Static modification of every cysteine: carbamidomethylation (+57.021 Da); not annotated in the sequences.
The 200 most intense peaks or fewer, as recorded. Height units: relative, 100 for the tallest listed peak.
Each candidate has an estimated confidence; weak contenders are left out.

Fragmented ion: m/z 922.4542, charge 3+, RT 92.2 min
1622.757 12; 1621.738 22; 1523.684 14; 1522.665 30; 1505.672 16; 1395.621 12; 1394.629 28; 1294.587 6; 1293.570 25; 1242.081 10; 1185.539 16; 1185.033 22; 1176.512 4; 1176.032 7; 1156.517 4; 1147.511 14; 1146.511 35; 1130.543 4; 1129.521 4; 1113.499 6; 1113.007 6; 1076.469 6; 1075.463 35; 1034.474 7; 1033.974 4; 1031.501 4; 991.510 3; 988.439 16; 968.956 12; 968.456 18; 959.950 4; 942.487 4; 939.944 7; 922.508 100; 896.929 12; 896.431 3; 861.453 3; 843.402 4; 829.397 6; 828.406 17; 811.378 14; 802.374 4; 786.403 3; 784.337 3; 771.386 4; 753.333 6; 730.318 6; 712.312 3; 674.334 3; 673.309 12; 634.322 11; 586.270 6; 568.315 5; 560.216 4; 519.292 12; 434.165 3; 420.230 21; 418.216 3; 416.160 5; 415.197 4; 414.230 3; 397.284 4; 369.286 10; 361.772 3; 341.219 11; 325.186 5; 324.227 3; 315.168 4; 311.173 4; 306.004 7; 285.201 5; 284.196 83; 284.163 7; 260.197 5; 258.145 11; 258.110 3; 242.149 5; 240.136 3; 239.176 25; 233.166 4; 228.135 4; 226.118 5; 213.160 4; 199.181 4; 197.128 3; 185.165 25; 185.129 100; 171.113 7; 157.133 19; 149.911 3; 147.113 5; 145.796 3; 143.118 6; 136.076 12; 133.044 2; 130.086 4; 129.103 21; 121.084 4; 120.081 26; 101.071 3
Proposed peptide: LAVIGSGTMGSGIVQTFASCGHDVCLK
Probability: 99%
Mods: only the fixed ones
Calculated monoisotopic mass: 2764.3346 Da
Intensity explained: 71%
Bonds covered: 24 of 26
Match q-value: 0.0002
Organism: Clostridioides difficile
Neutral mass: 2764.341 Da
Order taken from the database: L1-A2, G7-T8
Assignments:
147.113 y1+
260.197 y2+
420.230 y3+
519.292 y4+
634.322 y5+
771.386 y6+
828.406 y7+
988.439 y8+
1075.463 y9+
1146.511 y10+
1293.570 y11+
1394.629 y12+
1522.665 y13+
1621.738 y14+
811.378 y14++
896.431 y16++
939.944 y17++
968.456 y18++
1033.974 y19++
1113.007 y21++
1156.517 y22++
1185.033 y23++
185.129 b2+
284.196 b3+
397.284 b4+
1031.501 b12+
129.103 y1-H2O+
130.086 y1-NH3+
1505.672 y13-NH3+
753.333 y13-NH3++
802.374 y14-H2O++
959.950 y18-NH3++
1176.032 y23-H2O++
1176.512 y23-NH3++
157.133 a2+
369.286 a4+
143.118 int AV-CO
171.113 int AV
185.165 int VI-CO
213.160 int VI
228.135 int VQ
240.136 int IGS-H2O
258.145 int IGS
315.168 int IGSG
341.219 int IVQ
101.071 Imm-Q
120.081 Imm-F
133.044 Imm-C(cam)
121.084 Imm-F 13C
285.201 b3+ 13C
968.956 y18++ 13C
1034.474 y19++ 13C
1076.469 y9+ 13C
1113.499 y21++ 13C
1147.511 y10+ 13C
1185.539 y23++ 13C
1395.621 y12+ 13C

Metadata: The sample was taken from Clostridioides difficile 630. Sample details: strain: 630; material: spores; extract: total spore proteins, urea 8 M. The protein sample was treated with trypsin for digestion. Data were collected with HCD fragmentation on Q Exactive HF.